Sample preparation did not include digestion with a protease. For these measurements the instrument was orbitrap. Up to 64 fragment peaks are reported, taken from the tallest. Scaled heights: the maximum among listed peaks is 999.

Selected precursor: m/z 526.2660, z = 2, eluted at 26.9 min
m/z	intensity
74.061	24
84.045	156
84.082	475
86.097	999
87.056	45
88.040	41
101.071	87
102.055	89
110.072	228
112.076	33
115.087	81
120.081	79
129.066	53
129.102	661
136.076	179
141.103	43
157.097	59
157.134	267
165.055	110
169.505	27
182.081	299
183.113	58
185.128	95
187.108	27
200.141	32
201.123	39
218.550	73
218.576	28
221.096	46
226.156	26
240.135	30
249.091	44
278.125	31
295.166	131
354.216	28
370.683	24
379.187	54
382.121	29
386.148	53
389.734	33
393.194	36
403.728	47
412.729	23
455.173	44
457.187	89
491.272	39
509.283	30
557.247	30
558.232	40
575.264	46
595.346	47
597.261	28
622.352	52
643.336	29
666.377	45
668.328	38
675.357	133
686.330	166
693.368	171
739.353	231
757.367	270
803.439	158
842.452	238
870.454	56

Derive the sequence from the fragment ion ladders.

Taking the precursor at m/z 526.2660 with its charge of 2+, we get a neutral mass of 1050.517 Da.

The y series is read from the C-terminus and starts from water plus a proton (19.018):
y1 182.081: +163.063 = Y
y2 295.166: +113.085 = L/I
y 595.346: +300.180 = an unresolved gap
y 666.377: +71.031 = A
y 803.439: +137.062 = H
MH+ - last y ion: 248.09 = possibly M(+15.99) + T (order not shown)

b ladder, starting at 1.007 for a proton, read from the N-terminus:
b2 249.091: +248.084 = possibly M(+15.99) + T (order not shown)
b3 386.148: +137.057 = H
b4 457.187: +71.039 = A
b5 558.232: +101.045 = T
b6 686.330: +128.098 = K
b7 757.367: +71.037 = A
b8 870.454: +113.087 = L/I
Going from the last b ion to the whole peptide (MH+ minus water): 163.06 = Y

Putting the steps together: [gap 248.084]HATKALY. This is not a full sequence. I and L are not distinguished.

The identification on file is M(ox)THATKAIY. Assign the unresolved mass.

- M(ox)T: calculated 248.083, observed 248.084
Its calculated mass is 1050.517 Da, and the precursor gives 1050.517.

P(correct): 99%
Peak identities: 86.097: immonium L/I; 84.082: immonium K-NH3; 182.081: y1; 757.367: b7; 157.134: internal-AI-CO; 842.452: a8; 739.353: b7-H2O; 110.072: immonium H; 136.076: immonium Y; 693.368: b7-CH4SO; 686.330: b6; 803.439: y7; 295.166: y2; 185.128: internal-AI; 457.187: b4; 870.454: b8; 379.187: b7++; 386.148: b3; 595.346: y5; 221.096: a2; 666.377: y6; 249.091: b2; 558.232: b5; 200.141: internal-KA; 74.061: immonium T